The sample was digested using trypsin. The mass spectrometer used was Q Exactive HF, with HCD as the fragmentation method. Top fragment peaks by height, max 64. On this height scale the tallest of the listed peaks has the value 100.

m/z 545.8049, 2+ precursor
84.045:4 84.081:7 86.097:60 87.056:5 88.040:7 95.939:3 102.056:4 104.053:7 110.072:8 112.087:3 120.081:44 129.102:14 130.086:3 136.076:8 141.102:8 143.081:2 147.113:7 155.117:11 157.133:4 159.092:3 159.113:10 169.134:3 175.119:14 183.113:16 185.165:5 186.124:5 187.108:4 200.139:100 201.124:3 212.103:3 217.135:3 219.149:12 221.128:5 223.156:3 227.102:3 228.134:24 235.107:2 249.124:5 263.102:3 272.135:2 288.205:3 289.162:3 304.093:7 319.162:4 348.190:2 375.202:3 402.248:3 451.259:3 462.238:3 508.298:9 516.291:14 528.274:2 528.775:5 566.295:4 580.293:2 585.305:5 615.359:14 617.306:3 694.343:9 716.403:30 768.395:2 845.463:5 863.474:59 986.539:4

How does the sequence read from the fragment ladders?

The neutral mass calculated from the precursor m/z 545.8049 and charge 2+ is 1089.595 Da.

The y series goes from the C-terminus, and its starting value is water plus a proton (19.018):
y1 175.119: +156.101 = R
y2 289.162: +114.043 = N
y3 402.248: +113.086 = L/I
y4 516.291: +114.043 = N
y5 615.359: +99.068 = V
y6 716.403: +101.044 = T
y7 863.474: +147.071 = F
End of the y ladder to MH+: 227.13 = perhaps A + R, or L/I + N, or Q + V (order unknown)

b ladder, starting at 1.007 for a proton, read from the N-terminus:
b2 228.134: +227.127 = perhaps A + R, or L/I + N, or Q + V (order unknown)
b3 375.202: +147.068 = F

That gives [227.127 Da]FTVNLNR; these steps do not settle the rest. I and L are not distinguished.

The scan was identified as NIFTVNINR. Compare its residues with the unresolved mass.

227.127: NI, 227.127 by calculation
The peptide's calculated mass is 1089.593 Da.

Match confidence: near certain, 99%
Fragment ions: immonium L/I at 86.097, a1 at 87.056, immonium R-NH3 at 112.087, immonium F at 120.081, y1 at 175.119, int. TV-H2O at 183.113, a2 at 200.139, int. TV at 201.124, int. FT-CO at 221.128, b2 at 228.134, int. FT at 249.124, y2-NH3 at 272.135, y2 at 289.162, int. FTV at 348.190, b3 at 375.202, y3 at 402.248, int. FTVN at 462.238, y4 at 516.291, y5 at 615.359, y6 at 716.403, y7-H2O at 845.463, y7 at 863.474